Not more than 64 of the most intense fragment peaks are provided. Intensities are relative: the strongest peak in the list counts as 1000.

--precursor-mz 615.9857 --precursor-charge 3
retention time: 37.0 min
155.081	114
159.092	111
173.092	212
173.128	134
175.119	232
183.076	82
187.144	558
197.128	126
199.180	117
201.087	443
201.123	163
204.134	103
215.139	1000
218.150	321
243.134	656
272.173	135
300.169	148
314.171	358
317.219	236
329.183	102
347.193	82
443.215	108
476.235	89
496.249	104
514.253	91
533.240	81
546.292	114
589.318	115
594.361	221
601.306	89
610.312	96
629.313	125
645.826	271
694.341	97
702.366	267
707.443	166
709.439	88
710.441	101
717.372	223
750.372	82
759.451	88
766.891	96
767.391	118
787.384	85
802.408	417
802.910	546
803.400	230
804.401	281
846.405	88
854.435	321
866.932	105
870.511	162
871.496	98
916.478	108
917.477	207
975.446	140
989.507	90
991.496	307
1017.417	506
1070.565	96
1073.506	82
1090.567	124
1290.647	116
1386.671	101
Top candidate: unknown

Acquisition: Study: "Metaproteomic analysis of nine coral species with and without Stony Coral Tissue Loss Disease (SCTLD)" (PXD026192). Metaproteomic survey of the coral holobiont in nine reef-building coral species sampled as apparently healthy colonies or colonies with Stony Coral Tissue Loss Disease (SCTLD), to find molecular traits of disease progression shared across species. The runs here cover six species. Coral skeleton with tissue was lysed in 5% SDS by brushing and tip sonication, then reduced (DTT), alkylated (CAA) and trypsin-digested on micro S-traps; label-free bottom-up LC-MS/MS on an Orbitrap Fusion Lumos. Conditions of this sample: organism: Dichocoenia stokesii; material: coral nubbin (tissue with skeleton). The sample was digested using trypsin. Analysis was carried out on Orbitrap Fusion Lumos.